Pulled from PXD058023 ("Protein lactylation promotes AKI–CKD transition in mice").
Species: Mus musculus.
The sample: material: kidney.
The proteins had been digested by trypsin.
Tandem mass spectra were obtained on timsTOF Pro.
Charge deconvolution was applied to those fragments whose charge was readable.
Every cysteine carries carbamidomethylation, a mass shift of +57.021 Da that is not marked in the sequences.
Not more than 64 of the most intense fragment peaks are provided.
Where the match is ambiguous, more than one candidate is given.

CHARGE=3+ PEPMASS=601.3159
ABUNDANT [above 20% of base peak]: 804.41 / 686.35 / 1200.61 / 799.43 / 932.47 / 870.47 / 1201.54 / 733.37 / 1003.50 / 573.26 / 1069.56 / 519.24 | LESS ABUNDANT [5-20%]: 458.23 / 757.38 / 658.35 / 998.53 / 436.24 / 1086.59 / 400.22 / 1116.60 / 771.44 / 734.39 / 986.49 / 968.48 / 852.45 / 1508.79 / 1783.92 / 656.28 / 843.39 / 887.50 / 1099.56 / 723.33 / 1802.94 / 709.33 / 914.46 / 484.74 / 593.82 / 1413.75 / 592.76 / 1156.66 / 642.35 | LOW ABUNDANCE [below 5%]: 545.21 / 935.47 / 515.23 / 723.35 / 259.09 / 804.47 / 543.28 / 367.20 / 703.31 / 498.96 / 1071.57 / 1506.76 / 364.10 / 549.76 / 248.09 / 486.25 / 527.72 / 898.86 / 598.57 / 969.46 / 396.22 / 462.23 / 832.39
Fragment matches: 519.24: y4, 733.37: y5, 804.41: y6, 932.47: y7, 1003.50: y8, 1116.60: y9, 573.26: b5, 686.35: b6, 799.43: b7, 400.22: b7^2, 870.47: b8, 998.53: b9, 1069.56: b10, 642.35: b11^2, 914.46: y7-H2O, 458.23: y7-NH3^2, 986.49: y8-NH3, 1099.56: y9-NH3, 852.45: b8-H2O, 658.35: a6, 771.44: a7, 259.09: internal EE, 543.28: internal QAK[+86.0368]E
Proposed peptide: ASREEILAQAK[+86.0368]ENEK
Assignment confidence: good
Monoisotopic mass: 1800.9218 Da | Error: +2.3 ppm | Measured neutral mass: 1800.926 Da | Order not fixed by the main ion series: A1-E5, E12-K15